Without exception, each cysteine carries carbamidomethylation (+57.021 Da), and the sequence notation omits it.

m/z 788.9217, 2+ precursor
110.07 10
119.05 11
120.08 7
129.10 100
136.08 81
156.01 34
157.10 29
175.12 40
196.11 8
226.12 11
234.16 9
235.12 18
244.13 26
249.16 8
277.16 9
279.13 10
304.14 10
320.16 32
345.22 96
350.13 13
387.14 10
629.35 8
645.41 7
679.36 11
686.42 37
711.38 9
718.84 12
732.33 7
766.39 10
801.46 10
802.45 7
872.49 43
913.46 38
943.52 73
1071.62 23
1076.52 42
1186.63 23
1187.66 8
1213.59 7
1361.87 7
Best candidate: (+43.01)-IYADKAADIIDGLR [99%]
Modifications: carbamylation on the N-terminus; Calculated monoisotopic mass: 1575.8257 Da; Matched intensity: 63%; Backbone bonds with an ion: 8 of 13; Source protein: Paired amphipathic helix protein Sin3a (SIN3A, Q96ST3); Position in protein: 672-685; Neutral mass: 1575.829 Da; Order not fixed by the main ion series: A3-D4, A7-D8, I9-D11, G12-L13
Annotation: 175.12 is y1, 345.22 is y3, 686.42 is y6, 872.49 is y8, 943.52 is y9, 1071.62 is y10, 629.35 is y12++, 157.10 is b1, 320.16 is b2, 129.10 is a1, 244.13 is int(DK), 350.13 is int(YAD), 136.08 is imm Y

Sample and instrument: The material is from Homo sapiens. Sample conditions: material: lung tissue; clinical group: lung squamous cell carcinoma tumor; method: label-free LC-MS/MS, Q Exactive, basic reversed-phase fractionation; fraction: bRPLC fraction 11. Protein cleavage by trypsin. The technique used to fragment the peptides was HCD.